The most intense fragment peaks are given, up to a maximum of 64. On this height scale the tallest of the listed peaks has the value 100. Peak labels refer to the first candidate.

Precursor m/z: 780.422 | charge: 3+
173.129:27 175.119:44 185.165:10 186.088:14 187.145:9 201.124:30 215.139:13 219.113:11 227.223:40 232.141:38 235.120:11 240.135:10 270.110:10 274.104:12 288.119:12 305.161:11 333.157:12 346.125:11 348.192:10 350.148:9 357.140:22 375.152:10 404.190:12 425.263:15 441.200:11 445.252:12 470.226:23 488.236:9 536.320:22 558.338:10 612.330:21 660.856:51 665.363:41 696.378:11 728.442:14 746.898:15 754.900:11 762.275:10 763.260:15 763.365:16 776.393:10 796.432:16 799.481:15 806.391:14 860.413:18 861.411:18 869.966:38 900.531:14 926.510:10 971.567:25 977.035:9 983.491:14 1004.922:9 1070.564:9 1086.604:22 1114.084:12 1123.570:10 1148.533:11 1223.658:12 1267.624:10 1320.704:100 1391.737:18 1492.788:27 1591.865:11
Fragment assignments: 175.12 y1, 445.25 y4, 558.34 y5, 728.44 y7, 799.48 y8, 900.53 y9, 971.57 y10, 1223.66 y12, 612.33 y12++, 1320.70 y13, 660.86 y13++, 1391.74 y14, 696.38 y14++, 1492.79 y15, 746.90 y15++, 1591.87 y16, 796.43 y16++, 869.97 y17++, 926.51 y18++, 977.04 y19++, 201.12 b2, 488.24 b5, 240.14 b3-H2O, 470.23 b5-H2O, 173.13 a2, 187.15 internal TI-CO, 215.14 internal TI, 235.12 internal PH, 270.11 internal GET-H2O, 274.10 internal SGE, 288.12 internal GET, 348.19 internal FVT, 350.15 internal PHD, 375.15 internal SGET
Matches:
  ISGETIFVTAPHDATAGIIGVNR | 0.99
Mods: none
Monoisotopic mass: 2338.2281 Da
Intensity explained: 58%
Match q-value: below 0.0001
Protein match: Clathrin heavy chain (cltca, A0A286YAZ4)
Residues: 298-320
Precursor neutral mass: 2338.244 Da
Order not shown by the fragments: I1-S2, G3-E4, H12-D13, G17-I18, G20-N22

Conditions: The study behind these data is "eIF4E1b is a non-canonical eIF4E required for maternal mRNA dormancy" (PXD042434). Sampled organism(s): Danio rerio. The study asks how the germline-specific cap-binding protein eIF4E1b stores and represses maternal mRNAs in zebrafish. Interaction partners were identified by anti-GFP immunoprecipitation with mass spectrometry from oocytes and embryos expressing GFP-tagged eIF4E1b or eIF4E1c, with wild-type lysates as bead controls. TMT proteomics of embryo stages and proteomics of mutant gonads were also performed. Protease for the digest: trypsin. MS/MS fragmentation: HCD.